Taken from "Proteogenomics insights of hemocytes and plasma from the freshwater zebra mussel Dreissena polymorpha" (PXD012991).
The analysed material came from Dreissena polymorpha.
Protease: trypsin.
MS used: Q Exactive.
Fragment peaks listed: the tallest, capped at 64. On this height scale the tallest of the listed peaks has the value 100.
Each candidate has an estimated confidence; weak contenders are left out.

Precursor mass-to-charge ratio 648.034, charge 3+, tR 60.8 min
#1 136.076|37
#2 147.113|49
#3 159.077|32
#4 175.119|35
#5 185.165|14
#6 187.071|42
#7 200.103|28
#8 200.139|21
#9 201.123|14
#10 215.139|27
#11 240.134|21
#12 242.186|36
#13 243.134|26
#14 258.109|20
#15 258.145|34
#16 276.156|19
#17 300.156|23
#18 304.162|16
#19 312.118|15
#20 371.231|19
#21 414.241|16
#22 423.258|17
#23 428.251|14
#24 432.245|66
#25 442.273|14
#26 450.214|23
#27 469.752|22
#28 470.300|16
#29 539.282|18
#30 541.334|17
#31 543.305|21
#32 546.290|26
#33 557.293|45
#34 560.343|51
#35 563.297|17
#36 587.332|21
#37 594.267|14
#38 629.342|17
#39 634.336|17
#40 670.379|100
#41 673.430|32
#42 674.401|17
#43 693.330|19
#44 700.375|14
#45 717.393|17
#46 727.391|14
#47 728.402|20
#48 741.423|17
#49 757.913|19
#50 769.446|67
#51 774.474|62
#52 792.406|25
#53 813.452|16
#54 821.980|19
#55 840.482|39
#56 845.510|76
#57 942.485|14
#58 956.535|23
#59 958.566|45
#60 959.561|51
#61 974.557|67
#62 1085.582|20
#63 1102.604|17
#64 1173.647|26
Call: DALKEIVAQEATLKGVEK
Confidence: almost certain, 99%
PTMs: none
Molecular formula: C85H148N22O29
Explained intensity: 64%
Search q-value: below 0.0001
Source protein: Thymosin beta (DPMN_113171, A0A9D4KH13)
Position in protein: 134-151
Order taken from the database: D1-A2, G15-V16
Fragment annotation: y1 = 147.113, a2 = 159.077, b2 = 187.071, internal AQ = 200.103, internal TL = 215.139, internal LK = 242.186, internal EI = 243.134, internal QE = 258.109, y2-H2O = 258.145, y2 = 276.156, b3 = 300.156, internal LKE = 371.231, y8++ = 423.258, b4 = 428.251, y4 = 432.245, internal KEIV = 470.300, b5-H2O = 539.282, b5 = 557.293, y5 = 560.343, y11++ = 587.332, b6 = 670.379, y6 = 673.430, b7 = 769.446, y7 = 774.474, y15-NH3++ = 813.452, y15++ = 821.980, b8 = 840.482, y8 = 845.510, y9-H2O = 956.535, y9 = 974.557, y10-NH3 = 1085.582, y10 = 1102.604, y11 = 1173.647